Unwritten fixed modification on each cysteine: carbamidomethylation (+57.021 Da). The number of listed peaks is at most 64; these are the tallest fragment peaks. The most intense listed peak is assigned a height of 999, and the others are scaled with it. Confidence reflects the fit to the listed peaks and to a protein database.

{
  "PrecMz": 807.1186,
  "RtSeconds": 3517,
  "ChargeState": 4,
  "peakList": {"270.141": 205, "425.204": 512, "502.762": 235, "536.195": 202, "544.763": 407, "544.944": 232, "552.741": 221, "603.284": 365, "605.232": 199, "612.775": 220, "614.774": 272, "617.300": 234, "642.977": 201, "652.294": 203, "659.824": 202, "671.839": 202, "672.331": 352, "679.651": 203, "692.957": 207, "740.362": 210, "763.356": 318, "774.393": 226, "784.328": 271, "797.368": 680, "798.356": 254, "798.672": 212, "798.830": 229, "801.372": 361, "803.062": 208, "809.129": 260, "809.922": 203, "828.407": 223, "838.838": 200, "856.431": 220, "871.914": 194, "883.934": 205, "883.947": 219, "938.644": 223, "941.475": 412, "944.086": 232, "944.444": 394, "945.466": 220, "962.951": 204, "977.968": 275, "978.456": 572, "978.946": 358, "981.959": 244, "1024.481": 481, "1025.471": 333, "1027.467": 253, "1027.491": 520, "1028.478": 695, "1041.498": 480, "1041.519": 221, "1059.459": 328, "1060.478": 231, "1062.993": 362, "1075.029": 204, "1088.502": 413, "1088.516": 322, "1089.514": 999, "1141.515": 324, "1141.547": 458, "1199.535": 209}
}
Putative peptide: GATDREVVDLTNAMAHSGEVLDFGSEVYDK
Assignment confidence: probable, 90%
Mass error: -14.8 ppm
Intensity explained: 22%
Bond coverage: 8 of 29
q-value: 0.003
From protein: AMP phosphorylase (NEF87_004614, A0ABY6I0V2)
Species: Candidatus Lokiarchaeum
Measured neutral mass: 3224.445 Da
Matched peaks: {"y3": 425.204, "b19³⁺": 652.294, "b13²⁺": 671.839, "y7": 797.368, "b8": 828.407, "y8": 944.444, "b19²⁺": 977.968, "b20²⁺": 1027.491, "y9": 1059.459, "b21-H2O²⁺": 1075.029, "b22²⁺": 1141.547, "y22²⁺": 1199.535}

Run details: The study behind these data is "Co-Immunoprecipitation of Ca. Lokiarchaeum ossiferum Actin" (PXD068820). The sample comes from Candidatus Lokiarchaeum ossiferum. Conditions of this sample: material: formaldehyde-crosslinked cell lysate; treatment: IgG beads (control); extract: immunoprecipitation, on-bead digest. Digested with trypsin. The peptides were measured on timsTOF HT.